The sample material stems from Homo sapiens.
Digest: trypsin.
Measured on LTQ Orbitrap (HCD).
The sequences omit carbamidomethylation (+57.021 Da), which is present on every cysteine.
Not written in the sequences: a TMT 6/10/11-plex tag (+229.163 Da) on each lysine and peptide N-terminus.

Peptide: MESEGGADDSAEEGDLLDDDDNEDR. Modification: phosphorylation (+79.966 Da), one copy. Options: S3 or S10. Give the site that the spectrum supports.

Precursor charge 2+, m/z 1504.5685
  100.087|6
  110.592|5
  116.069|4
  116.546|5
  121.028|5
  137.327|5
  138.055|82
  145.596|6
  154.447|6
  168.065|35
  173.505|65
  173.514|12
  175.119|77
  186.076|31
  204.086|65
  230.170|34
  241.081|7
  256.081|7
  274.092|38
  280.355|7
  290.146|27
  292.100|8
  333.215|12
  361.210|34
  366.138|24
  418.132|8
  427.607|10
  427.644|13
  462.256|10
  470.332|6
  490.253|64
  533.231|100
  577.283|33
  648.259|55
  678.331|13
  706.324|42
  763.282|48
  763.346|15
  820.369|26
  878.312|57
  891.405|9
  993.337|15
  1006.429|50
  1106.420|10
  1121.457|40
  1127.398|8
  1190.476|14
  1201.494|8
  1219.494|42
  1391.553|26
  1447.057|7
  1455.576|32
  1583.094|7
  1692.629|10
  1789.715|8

Site = S10; peptide = MESEGGADDS[Phospho]AEEGDLLDDDDNEDR. There is a fit between b4 at 706.324, b8 at 1006.429 and b9 at 1121.457 and S10, and none between b4 at 706.324, b8 at 1006.429 and b9 at 1121.457 and S3.

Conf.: near certain, 99%
Annotation: 175.119 is y1 | 290.146 is y2 | 533.231 is y4 | 648.259 is y5 | 763.282 is y6 | 878.312 is y7 | 993.337 is y8 | 1106.420 is y9 | 1219.494 is y10 | 1391.553 is y12 | 361.210 is b1 | 490.253 is b2 | 577.283 is b3 | 706.324 is b4 | 763.346 is b5 | 820.369 is b6 | 891.405 is b7 | 1006.429 is b8 | 1121.457 is b9 | 1201.494 is y10-H2O | 1190.476 is b10-H3PO4 | 333.215 is a1 | 462.256 is a2 | 678.331 is a4 | 1455.576 is p-H3PO4^2 | 230.170 is cleaved tag